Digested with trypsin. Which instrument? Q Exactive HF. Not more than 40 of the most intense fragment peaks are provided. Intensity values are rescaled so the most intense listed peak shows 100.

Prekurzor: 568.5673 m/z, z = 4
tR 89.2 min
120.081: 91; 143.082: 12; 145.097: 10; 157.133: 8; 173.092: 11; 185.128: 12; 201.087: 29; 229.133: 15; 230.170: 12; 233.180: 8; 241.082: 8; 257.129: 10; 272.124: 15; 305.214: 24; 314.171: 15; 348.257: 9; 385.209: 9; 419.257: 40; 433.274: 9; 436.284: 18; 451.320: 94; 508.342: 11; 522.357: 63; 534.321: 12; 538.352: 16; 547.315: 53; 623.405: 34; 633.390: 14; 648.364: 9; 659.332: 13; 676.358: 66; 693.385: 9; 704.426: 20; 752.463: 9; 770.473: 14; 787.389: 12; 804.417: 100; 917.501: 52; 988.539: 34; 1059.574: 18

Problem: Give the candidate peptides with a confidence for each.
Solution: [+304.2071]-NQEQLAAELAEFTAK[+304.2071] - confident

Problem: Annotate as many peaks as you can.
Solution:
451.320: y1
522.357: y2
623.405: y3
770.473: y4
419.257: b1
547.315: b2
676.358: b3
804.417: b4
917.501: b5
988.539: b6
1059.574: b7
752.463: y4-H2O
659.332: b3-NH3
787.389: b4-NH3
648.364: a3
143.082: int(AA)
145.097: int(TA-CO)
157.133: int(LA-CO)
173.092: int(TA)
185.128: int(LA)
201.087: int(AE)
272.124: int(AAE)
314.171: int(AEL)
385.209: int(LAAE)
120.081: imm(F)
305.214: cleaved tag

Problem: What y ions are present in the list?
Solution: y1, y2, y3 and y4.